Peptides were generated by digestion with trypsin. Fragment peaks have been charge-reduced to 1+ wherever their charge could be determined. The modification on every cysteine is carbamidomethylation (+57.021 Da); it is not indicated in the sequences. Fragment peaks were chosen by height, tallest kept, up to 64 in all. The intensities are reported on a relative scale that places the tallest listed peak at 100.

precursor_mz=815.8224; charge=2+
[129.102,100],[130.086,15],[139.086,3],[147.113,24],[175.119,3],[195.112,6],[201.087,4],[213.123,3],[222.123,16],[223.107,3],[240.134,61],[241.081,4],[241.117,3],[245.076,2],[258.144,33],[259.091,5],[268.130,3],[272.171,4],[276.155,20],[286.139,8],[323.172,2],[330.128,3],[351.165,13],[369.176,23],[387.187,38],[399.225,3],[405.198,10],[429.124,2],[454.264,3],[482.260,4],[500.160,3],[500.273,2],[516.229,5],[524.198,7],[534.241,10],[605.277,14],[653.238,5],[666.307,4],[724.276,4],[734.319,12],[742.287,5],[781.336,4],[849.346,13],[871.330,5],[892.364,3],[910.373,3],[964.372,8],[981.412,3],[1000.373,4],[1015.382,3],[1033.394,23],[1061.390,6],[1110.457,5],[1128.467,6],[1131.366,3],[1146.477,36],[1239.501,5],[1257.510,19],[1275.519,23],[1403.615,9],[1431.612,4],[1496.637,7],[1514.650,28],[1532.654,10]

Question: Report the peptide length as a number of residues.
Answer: It has 13 residues.

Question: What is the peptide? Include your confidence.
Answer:
  EKELS(+79.97)DDEAEEEK | confident

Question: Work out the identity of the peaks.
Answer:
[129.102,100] y(1)-H2O,[130.086,15] y(1)-NH3,[139.086,3] ?,[147.113,24] y(1),[175.119,3] ?,[195.112,6] ?,[201.087,4] int. EA,[213.123,3] ?,[222.123,16] ?,[223.107,3] ?,[240.134,61] b(2)-H2O,[241.081,4] int. EE-H2O,[241.117,3] b(2)-NH3,[245.076,2] int. DE,[258.144,33] b(2),[259.091,5] int. EE,[268.130,3] ?,[272.171,4] ?,[276.155,20] y(2),[286.139,8] ?,[323.172,2] ?,[330.128,3] int. EAE,[351.165,13] ?,[369.176,23] b(3)-H2O,[387.187,38] b(3),[399.225,3] ?,[405.198,10] y(3),[429.124,2] ?,[454.264,3] ?,[482.260,4] b(4)-H2O,[500.160,3] ?,[500.273,2] b(4),[516.229,5] y(4)-H2O,[524.198,7] ?,[534.241,10] y(4),[605.277,14] y(5),[653.238,5] ?,[666.307,4] ?,[724.276,4] ?,[734.319,12] y(6),[742.287,5] ?,[781.336,4] ?,[849.346,13] y(7),[871.330,5] ?,[892.364,3] ?,[910.373,3] ?,[964.372,8] y(8),[981.412,3] ?,[1000.373,4] ?,[1015.382,3] ?,[1033.394,23] y(9)-H3PO4,[1061.390,6] ?,[1110.457,5] ?,[1128.467,6] b(10)-H3PO4,[1131.366,3] y(9),[1146.477,36] y(10)-H3PO4,[1239.501,5] ?,[1257.510,19] b(11)-H3PO4,[1275.519,23] y(11)-H3PO4,[1403.615,9] y(12)-H3PO4,[1431.612,4] ?,[1496.637,7] ?,[1514.650,28] ?,[1532.654,10] ?

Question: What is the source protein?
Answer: Heat shock protein 83 (A0A6M3Z4U2, Spodoptera frugiperda), residues 222 to 234; the same sequence is also encoded elsewhere (other genes: 2).

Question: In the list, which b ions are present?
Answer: b2, b3 and b4.